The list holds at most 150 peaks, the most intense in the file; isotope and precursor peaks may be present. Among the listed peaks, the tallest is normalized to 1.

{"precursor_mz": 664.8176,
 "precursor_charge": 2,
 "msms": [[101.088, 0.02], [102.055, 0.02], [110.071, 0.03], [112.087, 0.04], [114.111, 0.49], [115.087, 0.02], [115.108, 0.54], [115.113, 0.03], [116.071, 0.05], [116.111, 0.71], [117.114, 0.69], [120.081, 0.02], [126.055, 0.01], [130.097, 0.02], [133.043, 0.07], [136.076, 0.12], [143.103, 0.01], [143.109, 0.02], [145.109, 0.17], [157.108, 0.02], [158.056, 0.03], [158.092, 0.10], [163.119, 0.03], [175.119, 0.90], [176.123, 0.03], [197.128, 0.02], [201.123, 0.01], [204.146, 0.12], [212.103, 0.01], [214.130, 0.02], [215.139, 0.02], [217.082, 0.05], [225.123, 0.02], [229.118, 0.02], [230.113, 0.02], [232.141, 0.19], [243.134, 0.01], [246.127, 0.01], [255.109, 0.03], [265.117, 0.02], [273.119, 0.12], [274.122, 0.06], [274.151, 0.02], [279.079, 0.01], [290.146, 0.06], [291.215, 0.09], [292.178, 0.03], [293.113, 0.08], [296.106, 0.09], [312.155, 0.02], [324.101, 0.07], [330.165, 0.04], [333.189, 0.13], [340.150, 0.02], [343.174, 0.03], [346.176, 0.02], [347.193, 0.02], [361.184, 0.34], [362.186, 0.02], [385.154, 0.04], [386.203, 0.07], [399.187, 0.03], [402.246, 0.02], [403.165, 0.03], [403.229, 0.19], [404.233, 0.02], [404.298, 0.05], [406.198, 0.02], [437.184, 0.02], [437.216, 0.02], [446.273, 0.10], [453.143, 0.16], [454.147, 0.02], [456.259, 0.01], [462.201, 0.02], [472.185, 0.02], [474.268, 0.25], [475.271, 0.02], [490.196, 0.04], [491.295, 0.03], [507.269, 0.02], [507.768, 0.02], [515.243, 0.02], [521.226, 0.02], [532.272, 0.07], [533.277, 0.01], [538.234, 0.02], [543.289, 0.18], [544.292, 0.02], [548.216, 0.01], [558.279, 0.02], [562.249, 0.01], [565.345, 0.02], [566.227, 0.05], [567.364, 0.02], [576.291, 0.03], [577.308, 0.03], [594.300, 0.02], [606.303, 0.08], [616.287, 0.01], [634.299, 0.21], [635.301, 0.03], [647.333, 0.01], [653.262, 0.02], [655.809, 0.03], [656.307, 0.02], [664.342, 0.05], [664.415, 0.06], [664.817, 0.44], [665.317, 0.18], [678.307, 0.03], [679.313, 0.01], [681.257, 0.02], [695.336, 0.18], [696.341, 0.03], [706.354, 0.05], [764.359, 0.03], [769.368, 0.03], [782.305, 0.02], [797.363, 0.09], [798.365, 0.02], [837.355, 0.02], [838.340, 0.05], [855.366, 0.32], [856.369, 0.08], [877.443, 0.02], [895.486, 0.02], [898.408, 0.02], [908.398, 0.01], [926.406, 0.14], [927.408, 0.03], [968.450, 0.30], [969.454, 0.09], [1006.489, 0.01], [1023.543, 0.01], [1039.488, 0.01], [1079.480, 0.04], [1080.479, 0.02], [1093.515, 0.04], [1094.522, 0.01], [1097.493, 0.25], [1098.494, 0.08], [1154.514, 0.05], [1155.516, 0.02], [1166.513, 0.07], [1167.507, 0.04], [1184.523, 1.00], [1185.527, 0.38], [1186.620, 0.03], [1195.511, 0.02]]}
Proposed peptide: [+144.1021]-SELC[+57.0215]YELDR
Probability: 99%
Modified residues: an iTRAQ 4-plex tag on the N-terminus and carbamidomethylation on C4
Precursor mass error: +0.5 ppm
Bonds covered: 8 of 8
Protein: Tektin-5 (Tekt5, G5E8A8)
Protein positions: 154-162
Organism: Mus musculus
Measured neutral mass: 1327.621 Da
Order taken from the database: none
Interpreted peaks: immonium E 102.055, immonium R-NH3 112.087, reporter ion 114.111, reporter ion 115.108, reporter ion 115.113, reporter ion 116.111, reporter ion 117.114, immonium C(cam) 133.043, immonium Y 136.076, intact tag 145.109, y1-H2O 157.108, y1-NH3 158.092, y1 175.119, y1 isotope 176.123, internal LD-CO 201.123, a1 204.146, internal EL-CO 215.139, internal EL-H2O 225.123, internal LD 229.118, b1 232.141, internal EL 243.134, internal LC[+57.0215]-CO 246.127, internal YE-CO 265.117, y2-NH3 273.119, internal LC[+57.0215] 274.122, y2 290.146, internal YE 293.113, internal C[+57.0215]Y-CO 296.106, internal C[+57.0215]Y 324.101, a2 333.189, b2-H2O 343.174, b2 361.184, b2 isotope 362.186, internal ELC[+57.0215]-H2O 385.154, y3-NH3 386.203, internal ELC[+57.0215] 403.165, y3 403.229, y3 isotope 404.233, internal YEL 406.198, internal LC[+57.0215]Y 437.184, a3 446.273, internal C[+57.0215]YE 453.143, internal C[+57.0215]YE isotope 454.147, b3-H2O 456.259, b3 474.268, b3 isotope 475.271, y4-NH3 515.243, internal YELD 521.226, y4 532.272, y4 isotope 533.277, internal ELC[+57.0215]Y 566.227, a4 606.303, b4-H2O 616.287, b4 634.299, b4 isotope 635.301, p-H2O 2+ 655.809, p-H2O 2+ isotope 656.307, p 2+ 664.817, p 2+ isotope 665.317, y5-NH3 678.307, y5-NH3 isotope 679.313, y5 695.336, y5 isotope 696.341, a5 769.368, b5 797.363, b5 isotope 798.365, y6-H2O 837.355, y6-NH3 838.340, y6 855.366, y6 isotope 856.369, a6 898.408, b6-H2O 908.398, b6 926.406, b6 isotope 927.408, y7 968.450, y7 isotope 969.454, b7 1039.488, y8-H2O 1079.480, y8-H2O isotope 1080.479, y8 1097.493, y8 isotope 1098.494, b8 1154.514, b8 isotope 1155.516

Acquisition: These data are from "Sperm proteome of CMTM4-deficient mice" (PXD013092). This sample is of Mus musculus origin. Experimental condition: material: sperm; itraq mix: Cmtm4 knockout and wild type. The digest was prepared with trypsin. Data acquired on Q Exactive.